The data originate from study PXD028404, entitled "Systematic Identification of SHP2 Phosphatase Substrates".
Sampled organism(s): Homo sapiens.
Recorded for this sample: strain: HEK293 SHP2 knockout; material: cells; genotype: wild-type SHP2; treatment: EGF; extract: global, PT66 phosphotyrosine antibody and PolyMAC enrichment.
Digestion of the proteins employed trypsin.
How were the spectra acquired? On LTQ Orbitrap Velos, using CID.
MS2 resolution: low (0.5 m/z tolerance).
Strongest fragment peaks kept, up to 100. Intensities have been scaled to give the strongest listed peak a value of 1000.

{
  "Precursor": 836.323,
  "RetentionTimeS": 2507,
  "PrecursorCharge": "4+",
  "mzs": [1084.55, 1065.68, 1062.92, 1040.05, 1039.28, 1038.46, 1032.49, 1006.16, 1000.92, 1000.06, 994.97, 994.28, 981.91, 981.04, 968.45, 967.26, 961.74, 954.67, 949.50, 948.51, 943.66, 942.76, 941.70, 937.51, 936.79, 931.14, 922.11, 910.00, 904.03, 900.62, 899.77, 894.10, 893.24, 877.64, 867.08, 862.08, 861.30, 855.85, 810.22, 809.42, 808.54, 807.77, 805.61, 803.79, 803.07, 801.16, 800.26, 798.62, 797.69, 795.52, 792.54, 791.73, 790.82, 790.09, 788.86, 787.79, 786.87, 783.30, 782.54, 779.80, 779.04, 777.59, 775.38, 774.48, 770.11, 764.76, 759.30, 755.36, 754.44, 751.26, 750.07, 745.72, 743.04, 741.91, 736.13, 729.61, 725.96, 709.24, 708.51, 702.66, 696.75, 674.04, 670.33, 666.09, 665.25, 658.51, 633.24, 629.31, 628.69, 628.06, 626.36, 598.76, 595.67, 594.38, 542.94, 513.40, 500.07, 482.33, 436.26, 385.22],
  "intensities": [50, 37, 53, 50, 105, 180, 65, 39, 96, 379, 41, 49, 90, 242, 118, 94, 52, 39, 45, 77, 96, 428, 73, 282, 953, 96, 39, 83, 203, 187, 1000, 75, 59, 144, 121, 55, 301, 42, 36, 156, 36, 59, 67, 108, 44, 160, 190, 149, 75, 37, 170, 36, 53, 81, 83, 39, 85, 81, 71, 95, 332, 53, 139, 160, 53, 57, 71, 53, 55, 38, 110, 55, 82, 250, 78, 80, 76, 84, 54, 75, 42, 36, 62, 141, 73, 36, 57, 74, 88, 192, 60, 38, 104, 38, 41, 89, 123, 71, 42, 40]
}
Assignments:
y21+++ 899.77
y22+++ 942.76
y24+++ 1000.06
y20+++ 861.30
y18+++ 741.91
y23+++ 981.04
y14++ 877.64
b5-H2O+ 500.07
y4+ 513.40
y5+ 626.36
y9+ 1084.55
Ranked matches: {"ETDGDEDDY[Phospho]VEIKS[Phospho]EEDESELELSHNR": "toss-up", "ET[Phospho]DGDEDDY[Phospho]VEIKSEEDESELELSHNR": "long shot", "ET[Phospho]DGDEDDYVEIKS[Phospho]EEDESELELSHNR": "long shot"}
These differ only in where the modification sits.
Protein match: Pleckstrin homology domain-containing family G member 1 (PLEKHG1, Q9ULL1)
Protein positions: 1272-1298
Organism: Homo sapiens
Measured neutral mass: 3341.263 Da